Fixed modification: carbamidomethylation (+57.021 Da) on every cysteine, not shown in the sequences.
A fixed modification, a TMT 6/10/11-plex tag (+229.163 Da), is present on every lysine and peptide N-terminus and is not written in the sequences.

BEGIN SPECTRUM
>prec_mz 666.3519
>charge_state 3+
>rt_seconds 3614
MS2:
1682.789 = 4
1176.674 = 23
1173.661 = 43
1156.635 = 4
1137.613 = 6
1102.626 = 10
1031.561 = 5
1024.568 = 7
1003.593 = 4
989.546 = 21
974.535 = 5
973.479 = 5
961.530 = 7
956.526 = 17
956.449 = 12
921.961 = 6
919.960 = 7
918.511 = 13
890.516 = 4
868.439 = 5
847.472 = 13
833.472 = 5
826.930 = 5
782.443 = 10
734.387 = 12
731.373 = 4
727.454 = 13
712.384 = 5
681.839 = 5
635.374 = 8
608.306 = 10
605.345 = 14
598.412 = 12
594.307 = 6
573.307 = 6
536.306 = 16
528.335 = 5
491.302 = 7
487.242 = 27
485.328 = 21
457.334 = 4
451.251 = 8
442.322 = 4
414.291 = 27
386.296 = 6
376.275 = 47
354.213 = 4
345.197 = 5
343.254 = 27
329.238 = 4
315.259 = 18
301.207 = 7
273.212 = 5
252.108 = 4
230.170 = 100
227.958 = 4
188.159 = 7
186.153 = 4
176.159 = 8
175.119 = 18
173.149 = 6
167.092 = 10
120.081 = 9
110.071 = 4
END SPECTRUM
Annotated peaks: [(120.081, "F immonium"), (230.170, "intact tag"), (345.197, "b1"), (376.275, "y1"), (487.242, "b6²⁺"), (536.306, "y2"), (573.307, "b3"), (608.306, "b8²⁺"), (635.374, "y3"), (681.839, "b9²⁺"), (712.384, "b4-NH3"), (731.373, "b10²⁺"), (782.443, "y4"), (826.930, "y11²⁺"), (956.449, "b6-NH3"), (973.479, "b6"), (1024.568, "y6")]
Peptide call: DVEREDIEFVCK
Match probability: 0.99
Alternative assignments: n/a
Modifications: only the fixed ones | Molecular formula: C81[13C]8H143N19[15N]2O28S | Calculated monoisotopic mass: 1996.0341 Da | Precursor error: -0.1 ppm | Intensity explained: 37% | Bond coverage: 7 of 11 | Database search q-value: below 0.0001 | From protein: T-complex protein 1 subunit delta (CCT4, Q9VK69)

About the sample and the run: The sample was prepared from Drosophila melanogaster. Sample conditions: material: embryos; time: 18-24 h after egg laying; extract: anti-HA immunoprecipitation; mixed conditions: BRWD3-HA IP and Oregon-R control IP, 3 replicates each. Digestion was done with trypsin. Mass spectrometer: Orbitrap Fusion. Fragmentation method: HCD.